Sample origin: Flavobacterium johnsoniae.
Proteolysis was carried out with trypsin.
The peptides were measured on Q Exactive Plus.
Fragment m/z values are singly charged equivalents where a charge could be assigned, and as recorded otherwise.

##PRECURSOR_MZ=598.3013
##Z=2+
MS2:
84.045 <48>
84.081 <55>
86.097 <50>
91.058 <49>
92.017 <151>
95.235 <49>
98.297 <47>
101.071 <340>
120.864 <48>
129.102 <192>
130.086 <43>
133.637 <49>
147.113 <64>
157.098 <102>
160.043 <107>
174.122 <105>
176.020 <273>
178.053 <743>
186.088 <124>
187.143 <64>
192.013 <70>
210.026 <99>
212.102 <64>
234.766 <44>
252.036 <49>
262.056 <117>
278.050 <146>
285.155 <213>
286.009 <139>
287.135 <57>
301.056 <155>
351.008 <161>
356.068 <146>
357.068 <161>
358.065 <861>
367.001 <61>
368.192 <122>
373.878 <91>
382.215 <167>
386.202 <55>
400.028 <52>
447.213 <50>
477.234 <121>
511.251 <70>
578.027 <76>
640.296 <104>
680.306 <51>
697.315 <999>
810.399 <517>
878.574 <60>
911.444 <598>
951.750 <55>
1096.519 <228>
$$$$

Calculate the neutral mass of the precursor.
Take the m/z, subtract 1.00728, multiply what remains by 2, and you get 1194.588 Da.

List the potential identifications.
- VGQTLGYSNEK, probability 99%

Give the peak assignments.
* 84.045 = Imm-E-H2O
* 84.081 = Imm-K-NH3
* 86.097 = Imm-L/I
* 101.071 = Imm-Q
* 129.102 = a2
* 130.086 = y1-NH3
* 147.113 = y1
* 157.098 = b2
* 186.088 = int(GQ)
* 285.155 = b3
* 287.135 = int(GQT)
* 368.192 = b4-H2O
* 386.202 = b4
* 477.234 = y4
* 511.251 = y9-H2O 2+
* 640.296 = y5
* 697.315 = y6
* 810.399 = y7
* 911.444 = y8
* 1096.519 = y10

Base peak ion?
m/z 697.315 is due to y6, that is, the last 6 residues (GYSNEK), charge 1+.

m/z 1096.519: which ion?
m/z 1096.519, ion y10, the last 10 residues (GQTLGYSNEK), charge 1+.